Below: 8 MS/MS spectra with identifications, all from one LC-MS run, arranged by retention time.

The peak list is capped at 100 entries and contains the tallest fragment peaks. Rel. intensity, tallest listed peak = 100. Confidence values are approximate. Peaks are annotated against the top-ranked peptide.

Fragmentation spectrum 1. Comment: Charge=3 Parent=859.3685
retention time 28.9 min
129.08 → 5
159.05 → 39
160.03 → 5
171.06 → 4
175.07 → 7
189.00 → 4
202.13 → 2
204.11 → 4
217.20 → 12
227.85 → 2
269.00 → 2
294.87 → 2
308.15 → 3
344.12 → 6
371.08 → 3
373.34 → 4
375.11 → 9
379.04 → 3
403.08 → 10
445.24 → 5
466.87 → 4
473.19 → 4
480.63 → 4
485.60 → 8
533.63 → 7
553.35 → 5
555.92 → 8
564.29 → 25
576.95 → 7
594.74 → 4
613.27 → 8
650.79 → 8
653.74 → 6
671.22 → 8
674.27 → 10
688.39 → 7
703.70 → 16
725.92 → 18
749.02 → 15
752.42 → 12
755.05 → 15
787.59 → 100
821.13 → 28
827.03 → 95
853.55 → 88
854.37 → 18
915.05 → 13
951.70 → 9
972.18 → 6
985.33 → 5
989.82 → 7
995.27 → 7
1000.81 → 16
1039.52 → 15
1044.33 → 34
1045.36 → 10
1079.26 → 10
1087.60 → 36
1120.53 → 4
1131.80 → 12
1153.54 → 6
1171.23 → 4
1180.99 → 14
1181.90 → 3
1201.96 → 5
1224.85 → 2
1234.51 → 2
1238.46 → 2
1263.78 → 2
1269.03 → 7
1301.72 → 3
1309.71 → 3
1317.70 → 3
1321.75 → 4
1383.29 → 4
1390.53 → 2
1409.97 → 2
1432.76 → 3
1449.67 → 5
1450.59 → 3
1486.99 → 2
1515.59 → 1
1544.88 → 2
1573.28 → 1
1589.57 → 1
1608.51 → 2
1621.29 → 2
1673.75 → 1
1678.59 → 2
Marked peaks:
  175.07 y1 +R
  344.12 y6^2+
  564.29 y10^2+
  972.18 y18^2+
  1000.81 y19^2+ +G
  1044.33 y20^2+ +S
  1087.60 y21^2+ +S
  1180.99 y22^2+ +W
  787.59 y22^3+
  217.20 b2 +TD
  403.08 b3 +W
  1449.67 b14
  951.70 y19-H3PO4^2+
  1131.80 y22-H3PO4^2+
  189.00 a2
  375.11 y3 or a3
  749.02 b7 or y14-NH3^2+
  827.03 precursor-H3PO4^3+
  853.55 precursor-H2O^3+
  159.05 imm W
  1450.59 b14 isotope
Peptide call: TDWSSGDASRPSSDSADS(+79.97)PKSSLR (prob. 0.85); else TDWSSGDASRPSSDS(+79.97)ADSPKSSLR (prob. 0.05)
These differ only in where the modification sits.

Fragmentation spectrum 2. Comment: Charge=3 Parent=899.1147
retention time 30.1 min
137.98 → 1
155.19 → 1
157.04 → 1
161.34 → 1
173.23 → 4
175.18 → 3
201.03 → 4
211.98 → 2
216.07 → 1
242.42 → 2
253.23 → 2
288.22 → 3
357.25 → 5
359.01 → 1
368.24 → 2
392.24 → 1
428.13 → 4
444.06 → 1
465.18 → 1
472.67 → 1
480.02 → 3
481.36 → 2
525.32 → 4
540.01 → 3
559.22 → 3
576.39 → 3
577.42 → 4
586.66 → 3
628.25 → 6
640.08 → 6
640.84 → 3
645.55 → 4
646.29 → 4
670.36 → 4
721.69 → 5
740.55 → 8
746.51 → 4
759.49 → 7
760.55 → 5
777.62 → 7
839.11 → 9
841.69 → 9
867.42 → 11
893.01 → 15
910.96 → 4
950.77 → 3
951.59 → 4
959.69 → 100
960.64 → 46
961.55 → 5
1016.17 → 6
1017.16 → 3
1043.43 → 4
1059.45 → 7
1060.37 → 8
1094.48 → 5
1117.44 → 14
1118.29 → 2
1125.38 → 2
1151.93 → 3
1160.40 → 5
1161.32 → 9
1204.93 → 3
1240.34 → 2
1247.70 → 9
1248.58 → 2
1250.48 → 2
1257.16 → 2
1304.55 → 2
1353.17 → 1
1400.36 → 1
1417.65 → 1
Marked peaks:
  175.18 y1 +R
  839.11 y15^2+
  910.96 y17^2+ +GS
  959.69 y18^2+ +P
  1016.17 y19^2+ +L
  1059.45 y20^2+ +S
  1117.44 y21^2+ +D
  1247.70 y24^2+ +SSS
  201.03 b2 +SL
  288.22 b3 +S
  357.25 b4-H2O
  559.22 b6-H2O
  759.49 b8-H2O
  173.23 a2
  893.01 precursor-H2O^3+
Peptide call: SLSSSDSLPGSPTHGLPARSPTHSYR as its M+1 isotope (prob. 0.98)

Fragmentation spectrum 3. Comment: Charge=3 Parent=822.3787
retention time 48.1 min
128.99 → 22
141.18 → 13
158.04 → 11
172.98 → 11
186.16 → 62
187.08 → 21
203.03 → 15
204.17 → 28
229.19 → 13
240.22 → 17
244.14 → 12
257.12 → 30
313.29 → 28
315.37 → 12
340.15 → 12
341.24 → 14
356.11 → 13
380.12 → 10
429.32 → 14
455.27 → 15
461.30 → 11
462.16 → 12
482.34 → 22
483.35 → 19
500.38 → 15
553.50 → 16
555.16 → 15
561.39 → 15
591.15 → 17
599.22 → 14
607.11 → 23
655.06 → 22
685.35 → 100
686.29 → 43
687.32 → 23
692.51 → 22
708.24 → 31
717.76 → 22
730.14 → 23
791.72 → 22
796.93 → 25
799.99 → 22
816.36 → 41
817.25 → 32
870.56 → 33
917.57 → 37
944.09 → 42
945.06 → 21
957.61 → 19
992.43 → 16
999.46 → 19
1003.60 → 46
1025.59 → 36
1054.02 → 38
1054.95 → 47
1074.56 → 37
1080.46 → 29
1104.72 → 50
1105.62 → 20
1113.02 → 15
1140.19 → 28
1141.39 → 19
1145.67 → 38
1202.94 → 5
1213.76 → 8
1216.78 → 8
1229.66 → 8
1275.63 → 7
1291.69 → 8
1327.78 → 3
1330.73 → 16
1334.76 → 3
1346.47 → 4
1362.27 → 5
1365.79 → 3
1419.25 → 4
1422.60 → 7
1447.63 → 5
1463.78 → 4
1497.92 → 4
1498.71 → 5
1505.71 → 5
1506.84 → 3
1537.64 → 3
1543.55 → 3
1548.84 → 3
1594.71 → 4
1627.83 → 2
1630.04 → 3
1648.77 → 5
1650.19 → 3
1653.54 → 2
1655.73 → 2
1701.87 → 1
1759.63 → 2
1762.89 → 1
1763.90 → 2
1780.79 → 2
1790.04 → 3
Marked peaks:
  204.17 y2 +GK
  685.35 y7
  816.36 y8 +M
  917.57 y9 +T
  1229.66 y12 +NVV
  870.56 y17^2+
  944.09 y18^2+ +F
  1025.59 y19^2+ +Y
  1054.02 y20^2+ +G
  1104.72 y21^2+ +T
  1140.19 y22^2+ +A
  257.12 b3 +ANA
  1648.77 b16
  999.46 y10-NH3
  1463.78 y14-H2O
  340.15 b4-H2O
  341.24 b4-NH3
  708.24 b7-NH3
  1080.46 b11-H2O
  158.04 a2
  229.19 a3
  186.16 b2 or y2-H2O
  686.29 y7 isotope
Peptide call: ANATGYFSGNDHNVVTMPPTADGK as its M+1 isotope (prob. 0.90)

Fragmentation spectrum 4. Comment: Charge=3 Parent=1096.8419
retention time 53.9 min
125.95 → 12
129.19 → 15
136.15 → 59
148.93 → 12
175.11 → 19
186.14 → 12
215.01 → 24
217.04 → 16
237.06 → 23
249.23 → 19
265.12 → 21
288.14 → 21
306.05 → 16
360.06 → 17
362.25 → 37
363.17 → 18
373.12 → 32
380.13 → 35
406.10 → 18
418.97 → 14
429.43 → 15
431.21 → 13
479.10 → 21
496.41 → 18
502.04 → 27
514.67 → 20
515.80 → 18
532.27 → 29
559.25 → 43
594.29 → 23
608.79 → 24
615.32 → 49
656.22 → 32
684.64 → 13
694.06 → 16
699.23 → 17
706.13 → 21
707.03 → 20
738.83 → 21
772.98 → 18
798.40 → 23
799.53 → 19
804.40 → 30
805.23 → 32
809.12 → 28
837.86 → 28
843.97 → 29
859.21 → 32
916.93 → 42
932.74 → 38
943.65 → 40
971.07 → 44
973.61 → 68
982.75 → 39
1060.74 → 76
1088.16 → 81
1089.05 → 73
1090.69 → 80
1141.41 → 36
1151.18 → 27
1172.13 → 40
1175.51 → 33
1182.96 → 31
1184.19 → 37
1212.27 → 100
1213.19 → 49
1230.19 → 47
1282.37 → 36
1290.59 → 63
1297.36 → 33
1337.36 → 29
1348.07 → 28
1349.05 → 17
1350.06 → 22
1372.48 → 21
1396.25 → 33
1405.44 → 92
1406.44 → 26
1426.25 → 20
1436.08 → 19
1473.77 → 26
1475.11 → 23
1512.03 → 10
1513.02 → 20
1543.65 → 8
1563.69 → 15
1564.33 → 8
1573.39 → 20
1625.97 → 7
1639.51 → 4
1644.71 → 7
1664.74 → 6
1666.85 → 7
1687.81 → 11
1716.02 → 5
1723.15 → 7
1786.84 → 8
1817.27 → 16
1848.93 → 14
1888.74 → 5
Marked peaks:
  175.11 y1 +R
  804.40 y6
  932.74 y7 +K
  615.32 y10^2+ +LPS
  809.12 y14^2+
  1212.27 y22^2+
  1297.36 y24^2+ +GL
  1348.07 y25^2+ +T
  1405.44 y26^2+ +D
  1512.03 y28^2+ +DV
  265.12 b2 +YT
  380.13 b3 +D
  479.10 b4 +V
  594.29 b5 +D
  1436.08 b27^2+
  237.06 a2
  859.21 y15^2+ or y24-H2O^3+
  1090.69 precursor-H2O^3+
  136.15 imm Y
Peptide call: YTDVDTGLGTDLSMTTQSGDLPSKDRDQDR as its M+1 isotope (prob. 0.90)

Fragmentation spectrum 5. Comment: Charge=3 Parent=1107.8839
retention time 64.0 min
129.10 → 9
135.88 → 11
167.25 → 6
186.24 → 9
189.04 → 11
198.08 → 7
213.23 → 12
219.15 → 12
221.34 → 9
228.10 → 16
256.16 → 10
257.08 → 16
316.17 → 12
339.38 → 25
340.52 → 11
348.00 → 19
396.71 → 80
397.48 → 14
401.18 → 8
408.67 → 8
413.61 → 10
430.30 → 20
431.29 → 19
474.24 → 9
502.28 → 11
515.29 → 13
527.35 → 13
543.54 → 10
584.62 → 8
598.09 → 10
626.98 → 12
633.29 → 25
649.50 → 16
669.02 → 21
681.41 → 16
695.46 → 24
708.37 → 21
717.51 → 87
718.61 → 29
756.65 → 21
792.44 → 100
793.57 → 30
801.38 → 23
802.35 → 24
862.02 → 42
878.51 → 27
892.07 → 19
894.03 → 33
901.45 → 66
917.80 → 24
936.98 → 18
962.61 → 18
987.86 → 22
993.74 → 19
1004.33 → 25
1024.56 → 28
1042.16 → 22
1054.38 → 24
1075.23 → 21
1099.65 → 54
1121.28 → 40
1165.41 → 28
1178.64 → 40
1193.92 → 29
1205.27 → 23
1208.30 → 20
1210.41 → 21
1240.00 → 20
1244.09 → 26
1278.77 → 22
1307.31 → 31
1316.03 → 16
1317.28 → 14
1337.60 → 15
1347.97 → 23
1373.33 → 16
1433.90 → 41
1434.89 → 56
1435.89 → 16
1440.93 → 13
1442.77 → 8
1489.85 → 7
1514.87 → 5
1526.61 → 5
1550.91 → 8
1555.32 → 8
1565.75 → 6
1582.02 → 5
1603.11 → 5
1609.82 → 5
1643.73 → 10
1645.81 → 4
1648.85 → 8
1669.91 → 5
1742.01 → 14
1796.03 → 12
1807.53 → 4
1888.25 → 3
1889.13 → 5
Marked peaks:
  167.25 y3^2+ +ASR
  430.30 y4 +P
  695.46 y7 +PPA
  792.44 y8 +P
  396.71 y8^2+
  1178.64 y12
  669.02 y14^2+ +AS
  1433.90 y15 +P
  717.51 y15^2+
  1796.03 y18 +QSF
  186.24 b2 +KG
  901.45 b9
  316.17 y3-NH3
  962.61 y10-H2O
  862.02 b17-H2O^2+
  793.57 y8 isotope
Peptide call: KGTTPSDLTPDDSPLQSFPASPTSTPPPAPASR as its M+1 isotope (prob. 0.90)

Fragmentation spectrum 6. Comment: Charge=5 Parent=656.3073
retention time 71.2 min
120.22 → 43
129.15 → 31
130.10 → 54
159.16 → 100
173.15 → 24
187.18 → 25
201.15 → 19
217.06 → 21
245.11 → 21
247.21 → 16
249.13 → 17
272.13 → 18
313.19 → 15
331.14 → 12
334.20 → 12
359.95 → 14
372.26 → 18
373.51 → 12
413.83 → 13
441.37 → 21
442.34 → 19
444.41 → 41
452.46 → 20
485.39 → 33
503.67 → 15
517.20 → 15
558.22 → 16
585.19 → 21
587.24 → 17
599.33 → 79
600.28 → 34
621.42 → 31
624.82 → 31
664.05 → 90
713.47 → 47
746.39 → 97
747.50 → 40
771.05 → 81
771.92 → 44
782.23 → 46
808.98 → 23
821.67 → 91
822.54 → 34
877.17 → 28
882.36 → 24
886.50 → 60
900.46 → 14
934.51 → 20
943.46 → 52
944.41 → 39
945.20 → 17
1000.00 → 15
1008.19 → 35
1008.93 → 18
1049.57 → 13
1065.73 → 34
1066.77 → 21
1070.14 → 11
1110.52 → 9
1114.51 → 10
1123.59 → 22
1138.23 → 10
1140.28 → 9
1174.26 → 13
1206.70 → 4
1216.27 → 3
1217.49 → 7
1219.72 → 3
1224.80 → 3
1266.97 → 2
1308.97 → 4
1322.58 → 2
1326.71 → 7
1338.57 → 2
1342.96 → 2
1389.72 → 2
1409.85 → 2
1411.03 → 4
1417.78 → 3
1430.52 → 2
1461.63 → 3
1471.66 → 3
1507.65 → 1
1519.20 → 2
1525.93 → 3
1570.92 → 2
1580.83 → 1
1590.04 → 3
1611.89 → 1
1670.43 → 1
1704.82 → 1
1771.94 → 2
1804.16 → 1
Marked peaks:
  441.37 y3 +HER
  313.19 y5^2+ +AL
  882.36 y7 +KE
  1110.52 y9 +EV
  664.05 y11^2+ +SE
  713.47 y12^2+ +V
  771.05 y13^2+ +D
  821.67 y14^2+ +T
  943.46 y16^2+ +DE
  1008.19 y17^2+ +E
  1065.73 y18^2+ +D
  372.26 b4
  485.39 b5 +I
  599.33 b6 +N
  746.39 b7 +F
  517.20 b9^2+ +WT
  877.17 y15-H2O^2+
  934.51 y16-H2O^2+
  1409.85 b25-H2O^2+
  129.15 a1
  120.22 imm F
  159.16 imm W
  600.28 b6 isotope
  747.50 b7 isotope
Peptide call: RGTGINFWTNDEDETDVSEEVKEALHER as its M+1 isotope (prob. 0.98)

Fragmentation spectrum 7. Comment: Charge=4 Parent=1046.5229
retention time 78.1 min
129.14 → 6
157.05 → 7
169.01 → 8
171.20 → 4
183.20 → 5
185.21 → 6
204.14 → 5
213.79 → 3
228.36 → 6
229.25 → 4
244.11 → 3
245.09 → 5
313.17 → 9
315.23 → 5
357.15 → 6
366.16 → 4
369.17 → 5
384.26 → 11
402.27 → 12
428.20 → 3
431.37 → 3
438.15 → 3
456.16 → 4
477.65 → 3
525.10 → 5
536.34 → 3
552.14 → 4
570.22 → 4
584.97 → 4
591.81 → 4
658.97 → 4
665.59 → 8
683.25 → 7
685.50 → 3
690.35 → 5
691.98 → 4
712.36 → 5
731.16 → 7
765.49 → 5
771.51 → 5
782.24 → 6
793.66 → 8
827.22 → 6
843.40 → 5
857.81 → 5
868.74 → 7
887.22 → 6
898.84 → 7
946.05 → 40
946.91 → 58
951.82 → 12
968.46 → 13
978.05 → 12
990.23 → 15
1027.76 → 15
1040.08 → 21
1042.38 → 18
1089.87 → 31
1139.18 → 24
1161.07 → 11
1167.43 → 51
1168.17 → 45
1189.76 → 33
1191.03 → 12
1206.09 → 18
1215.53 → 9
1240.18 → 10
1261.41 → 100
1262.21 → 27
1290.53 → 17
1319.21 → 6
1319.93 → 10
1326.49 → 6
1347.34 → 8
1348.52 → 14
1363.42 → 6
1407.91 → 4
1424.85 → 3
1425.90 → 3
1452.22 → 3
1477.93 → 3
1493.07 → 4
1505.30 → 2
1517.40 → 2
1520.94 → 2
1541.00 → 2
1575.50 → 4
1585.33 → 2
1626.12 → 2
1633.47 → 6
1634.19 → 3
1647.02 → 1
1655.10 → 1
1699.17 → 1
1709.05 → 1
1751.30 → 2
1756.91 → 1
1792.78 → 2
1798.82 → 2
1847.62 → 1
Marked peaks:
  1326.49 y11
  712.36 y12^2+ +P
  1189.76 y20^2+
  1240.18 y21^2+ +T
  1347.34 y23^2+ +TL
  1027.76 y27^3+
  1633.47 y29^2+ +GQ
  1167.43 y31^3+ +SF
  1261.41 y34^3+ +PAI
  157.05 b2 +GV
  315.23 b4 +AS
  402.27 b5 +S
  570.22 b7 +PA
  683.25 b8 +I
  951.82 b20^2+
  384.26 b5-H2O
  129.14 a2
Peptide call: GVASSPAISFGQQSTATLTPSPREEMQPMLQAHLDELTR as its M+1 isotope (prob. 0.85)

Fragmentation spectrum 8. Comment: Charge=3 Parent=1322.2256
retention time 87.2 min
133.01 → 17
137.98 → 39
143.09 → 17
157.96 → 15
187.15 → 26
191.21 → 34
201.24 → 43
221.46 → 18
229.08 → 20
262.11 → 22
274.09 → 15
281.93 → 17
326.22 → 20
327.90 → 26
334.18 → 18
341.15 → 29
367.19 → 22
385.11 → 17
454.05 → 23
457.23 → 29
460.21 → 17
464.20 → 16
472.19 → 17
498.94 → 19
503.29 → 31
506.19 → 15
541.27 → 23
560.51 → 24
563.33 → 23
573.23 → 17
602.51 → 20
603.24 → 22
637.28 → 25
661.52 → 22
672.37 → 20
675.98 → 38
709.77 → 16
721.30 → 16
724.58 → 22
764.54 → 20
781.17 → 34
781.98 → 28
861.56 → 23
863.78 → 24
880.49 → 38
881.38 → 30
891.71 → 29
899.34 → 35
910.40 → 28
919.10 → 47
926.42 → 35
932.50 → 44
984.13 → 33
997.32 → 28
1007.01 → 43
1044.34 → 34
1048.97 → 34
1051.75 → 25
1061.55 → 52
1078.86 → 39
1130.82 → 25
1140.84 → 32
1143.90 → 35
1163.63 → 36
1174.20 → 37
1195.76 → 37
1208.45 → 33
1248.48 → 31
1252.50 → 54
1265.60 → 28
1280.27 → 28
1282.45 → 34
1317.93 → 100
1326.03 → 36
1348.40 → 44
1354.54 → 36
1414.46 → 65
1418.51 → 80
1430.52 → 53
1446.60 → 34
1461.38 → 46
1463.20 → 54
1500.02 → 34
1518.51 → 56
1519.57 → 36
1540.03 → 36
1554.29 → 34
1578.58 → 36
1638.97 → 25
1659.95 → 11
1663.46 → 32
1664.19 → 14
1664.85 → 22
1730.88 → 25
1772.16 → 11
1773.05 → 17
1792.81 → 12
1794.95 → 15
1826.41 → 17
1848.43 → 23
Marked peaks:
  457.23 y4
  229.08 y4^2+
  721.30 y6 +TY
  932.50 y9 +GPG
  1061.55 y10 +E
  675.98 y13^2+ +SSD
  781.17 y15^2+ +PI
  919.10 y17^2+ +FE
  1317.93 y24^2+
  1461.38 y27^2+ +SEA
  1518.51 y28^2+ +D
  1554.29 y29^2+ +A
  1663.46 y31^2+ +SM
  1772.16 y33^2+ +SM
  334.18 b3 +SMD
  603.24 y5-NH3
  910.40 b9-H2O
  926.42 b18-H2O^2+
  191.21 a2
Peptide call: SMDSSMSMADSEAYFSAAEEFEPISSDEGPGTYPGRK as its M+1 isotope (prob. 0.90)

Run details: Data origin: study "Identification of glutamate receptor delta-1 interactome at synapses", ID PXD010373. The sample was taken from Mus musculus. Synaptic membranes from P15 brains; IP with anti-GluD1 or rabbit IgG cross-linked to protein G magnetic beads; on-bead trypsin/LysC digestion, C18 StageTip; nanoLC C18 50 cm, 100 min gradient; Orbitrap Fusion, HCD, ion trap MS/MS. Proteins were subjected to digestion with trypsin. Precursors were fragmented using HCD; instrument: Orbitrap Fusion Lumos. Fragments were measured at unit resolution, so match them within 0.5 m/z.